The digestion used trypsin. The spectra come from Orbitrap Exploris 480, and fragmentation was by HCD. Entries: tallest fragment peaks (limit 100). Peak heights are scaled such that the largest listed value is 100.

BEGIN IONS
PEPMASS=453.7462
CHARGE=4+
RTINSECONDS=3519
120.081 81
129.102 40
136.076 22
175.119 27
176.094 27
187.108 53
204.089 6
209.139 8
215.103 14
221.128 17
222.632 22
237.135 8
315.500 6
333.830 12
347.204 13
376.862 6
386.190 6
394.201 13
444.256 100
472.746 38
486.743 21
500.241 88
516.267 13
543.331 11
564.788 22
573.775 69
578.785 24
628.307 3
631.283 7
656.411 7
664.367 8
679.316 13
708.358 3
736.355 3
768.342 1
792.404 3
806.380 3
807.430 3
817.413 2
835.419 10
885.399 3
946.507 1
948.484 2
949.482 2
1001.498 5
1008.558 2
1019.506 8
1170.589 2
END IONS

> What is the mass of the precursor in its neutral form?
The value is 1810.956 Da, the product of (m/z − 1.00728) and 4.

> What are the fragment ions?
y1 +R: 175.119
y3 +TA: 347.204
y4 +P: 444.256
y4^2: 222.632
y6 +LV: 656.411
y10: 1008.558
b10: 1019.506
b11^2 +H: 578.785
b11^3: 386.190
b10-H2O: 1001.498
imm. F: 120.081

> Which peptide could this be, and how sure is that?
SPHVVFHGSAHLVPTAR
Estimated probability: 0.99
Could also be: none

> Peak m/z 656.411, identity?
The ion observed at m/z 656.411 is y6. It represents the last 6 residues (LVPTAR), charge 1+.

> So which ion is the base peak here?
Identity of m/z 444.256: y4 - the last 4 residues (PTAR), charge 1+.

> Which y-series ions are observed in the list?
y1, y3, y4, y6 and y10.